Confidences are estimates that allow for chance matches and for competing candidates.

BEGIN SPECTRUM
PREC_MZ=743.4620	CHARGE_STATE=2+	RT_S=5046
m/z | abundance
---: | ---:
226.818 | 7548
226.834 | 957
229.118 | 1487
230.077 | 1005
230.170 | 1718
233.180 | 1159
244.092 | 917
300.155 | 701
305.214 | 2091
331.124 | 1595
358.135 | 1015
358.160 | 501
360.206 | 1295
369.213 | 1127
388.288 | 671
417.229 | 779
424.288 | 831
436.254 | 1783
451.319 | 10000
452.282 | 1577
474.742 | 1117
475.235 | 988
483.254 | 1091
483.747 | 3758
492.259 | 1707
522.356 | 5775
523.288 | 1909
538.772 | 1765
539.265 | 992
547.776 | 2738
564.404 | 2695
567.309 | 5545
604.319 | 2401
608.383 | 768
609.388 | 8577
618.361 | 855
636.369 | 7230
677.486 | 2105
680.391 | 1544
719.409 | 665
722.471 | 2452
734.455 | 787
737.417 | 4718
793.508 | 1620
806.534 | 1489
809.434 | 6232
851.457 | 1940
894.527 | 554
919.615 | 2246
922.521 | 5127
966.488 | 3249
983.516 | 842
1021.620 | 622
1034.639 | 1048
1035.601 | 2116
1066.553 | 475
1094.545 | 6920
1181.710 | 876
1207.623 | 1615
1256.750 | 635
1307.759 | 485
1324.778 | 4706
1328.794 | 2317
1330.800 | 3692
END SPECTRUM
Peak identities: cleaved tag = 305.214 | int(DIE) = 358.160 | a1 = 424.288 | y1 = 451.319 | b1 = 452.282 | y2 = 564.404 | b2 = 567.309 | y3 = 677.486 | b3 = 680.391 | precursor-H2O^2+ = 734.455 | y4 = 806.534 | b4 = 809.434 | a5 = 894.527 | y5 = 919.615 | b5 = 922.521 | y6 = 1034.639 | b6 = 1035.601
Candidates, best first: {"(tmtpro)-FDIEIIK(tmtpro)": 0.95}
Mods: a TMTpro tag on the N-terminus and a TMTpro tag on K7
Calculated monoisotopic mass: 1484.9100 Da
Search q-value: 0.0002
Likely also present: (tmtpro)-MSLTNDQIVEALSAK(tmtpro), charge 3, m/z 743.42; its peaks: y2 = 522.356 | b2 = 523.288 | y3 = 609.388 | b3 = 636.369 | y4 = 722.471 | b4 = 737.417 | y5 = 793.508 | b5 = 851.457 | b6 = 966.488 | y7 = 1021.620 | b7 = 1094.545 | b8 = 1207.623

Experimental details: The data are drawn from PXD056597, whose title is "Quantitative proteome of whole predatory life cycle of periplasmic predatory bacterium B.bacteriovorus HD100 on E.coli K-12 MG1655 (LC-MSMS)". The analysed material came from Bdellovibrio bacteriovorus HD100. Protein cleavage by trypsin. Acquisition was done on Orbitrap Fusion Lumos.